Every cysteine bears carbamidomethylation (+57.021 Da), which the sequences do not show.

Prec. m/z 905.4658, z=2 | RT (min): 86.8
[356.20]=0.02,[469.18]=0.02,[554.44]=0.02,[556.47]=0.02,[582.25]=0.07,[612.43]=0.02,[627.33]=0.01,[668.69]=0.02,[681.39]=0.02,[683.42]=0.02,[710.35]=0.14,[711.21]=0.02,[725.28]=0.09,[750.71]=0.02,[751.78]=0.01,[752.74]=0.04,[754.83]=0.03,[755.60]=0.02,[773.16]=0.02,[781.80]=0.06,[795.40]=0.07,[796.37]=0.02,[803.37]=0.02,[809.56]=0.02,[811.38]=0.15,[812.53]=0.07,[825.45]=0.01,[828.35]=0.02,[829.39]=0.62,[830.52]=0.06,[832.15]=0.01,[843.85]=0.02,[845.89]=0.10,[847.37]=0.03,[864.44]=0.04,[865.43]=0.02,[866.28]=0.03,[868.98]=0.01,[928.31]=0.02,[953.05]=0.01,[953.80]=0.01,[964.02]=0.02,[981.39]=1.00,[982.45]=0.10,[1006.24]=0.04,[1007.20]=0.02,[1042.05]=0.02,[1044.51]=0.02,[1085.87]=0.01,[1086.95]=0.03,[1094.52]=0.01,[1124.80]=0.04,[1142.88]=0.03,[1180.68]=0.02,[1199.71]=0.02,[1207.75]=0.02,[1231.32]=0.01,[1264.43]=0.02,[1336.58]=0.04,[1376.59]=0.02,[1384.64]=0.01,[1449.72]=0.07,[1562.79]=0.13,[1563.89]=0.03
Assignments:
y7+: 829.39
b7+: 612.43
b8+: 683.42
b9+: 811.38
b11+: 981.39
b14+: 1336.58
b15+: 1449.72
b15++: 725.28
b16+: 1562.79
b17++: 845.89
y16-H2O++: 803.37
b10-H2O+: 864.44
y7+ isotope: 830.52
b16+ isotope: 1563.89
Interpretation: DAPAAGEAKAVPEELLQT
How sure: 99%
Modifications: none | Calculated mass: 1808.9156 Da | Precursor mass error: +0.8 ppm | Matched intensity: 64% | Taxon: Schizosaccharomyces pombe | Neutral mass: 1808.917 Da

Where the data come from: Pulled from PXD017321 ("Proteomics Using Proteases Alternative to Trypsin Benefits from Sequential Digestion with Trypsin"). The sample comes from Schizosaccharomyces pombe OY26. Sample details: strain: oy26; material: whole cell lysate; extract: in-gel digest with AspN. Digestion: Asp-N. Instrument: LTQ Orbitrap Elite, CID. Fragment masses are of low resolution, good to about 0.5 m/z.